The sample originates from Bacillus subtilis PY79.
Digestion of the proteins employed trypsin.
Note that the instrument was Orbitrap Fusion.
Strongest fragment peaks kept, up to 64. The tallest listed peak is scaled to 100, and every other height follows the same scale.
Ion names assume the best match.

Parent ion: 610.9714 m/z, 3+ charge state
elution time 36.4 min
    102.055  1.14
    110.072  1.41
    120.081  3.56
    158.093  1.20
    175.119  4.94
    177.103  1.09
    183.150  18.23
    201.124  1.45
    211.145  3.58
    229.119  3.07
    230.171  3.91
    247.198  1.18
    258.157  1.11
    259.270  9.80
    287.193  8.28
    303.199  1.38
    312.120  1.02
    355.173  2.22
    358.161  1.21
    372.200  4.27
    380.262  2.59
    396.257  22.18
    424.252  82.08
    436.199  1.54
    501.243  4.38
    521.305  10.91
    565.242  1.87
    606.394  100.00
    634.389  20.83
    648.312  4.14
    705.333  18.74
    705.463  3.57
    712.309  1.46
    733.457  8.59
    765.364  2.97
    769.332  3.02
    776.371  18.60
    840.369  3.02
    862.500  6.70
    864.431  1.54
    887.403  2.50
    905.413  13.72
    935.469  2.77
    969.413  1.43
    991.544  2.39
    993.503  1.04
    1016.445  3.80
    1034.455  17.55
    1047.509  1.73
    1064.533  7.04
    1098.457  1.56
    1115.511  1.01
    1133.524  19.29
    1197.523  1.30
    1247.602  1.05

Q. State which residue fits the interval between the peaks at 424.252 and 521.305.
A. Observed difference: 97.053. Matching residue: proline (P). Residue mass: 97.053.

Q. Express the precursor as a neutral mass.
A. By the relation M = (m/z − 1.00728) × 3, M is 1829.892 Da.

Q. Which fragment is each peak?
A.
- 175.119: y1
- 436.199: y3
- 565.242: y4
- 712.309: y5
- 769.332: y6
- 840.369: y7
- 969.413: y8
- 1098.457: y9
- 1197.523: y10
- 287.193: b1
- 424.252: b2
- 521.305: b3
- 634.389: b4
- 733.457: b5
- 862.500: b6
- 991.544: b7
- 158.093: y1-17
- 258.157: y2-64
- 372.200: y3-64
- 501.243: y4-64
- 648.312: y5-64
- 705.333: y6-64
- 776.371: y7-64
- 905.413: y8-64
- 1034.455: y9-64
- 1133.524: y10-64
- 396.257: a2
- 606.394: a4
- 705.463: a5
- 358.161: internal-VEE
- 102.055: imm(E)
- 110.072: imm(H)
- 120.081: imm(F)
- 230.171: intact tag

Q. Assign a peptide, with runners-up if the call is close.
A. [+229.1629]-GHPIVEEAGFENM[+15.9949]R
Certainty: 99%

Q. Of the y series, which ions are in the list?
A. y1, y3, y4, y5, y6, y7, y8, y9 and y10.

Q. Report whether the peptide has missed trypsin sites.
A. None.

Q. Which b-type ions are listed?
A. b1, b2, b3, b4, b5, b6 and b7.

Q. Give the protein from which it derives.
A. NADH dehydrogenase-like protein YumB (yumB, O05267), residues 268 to 281.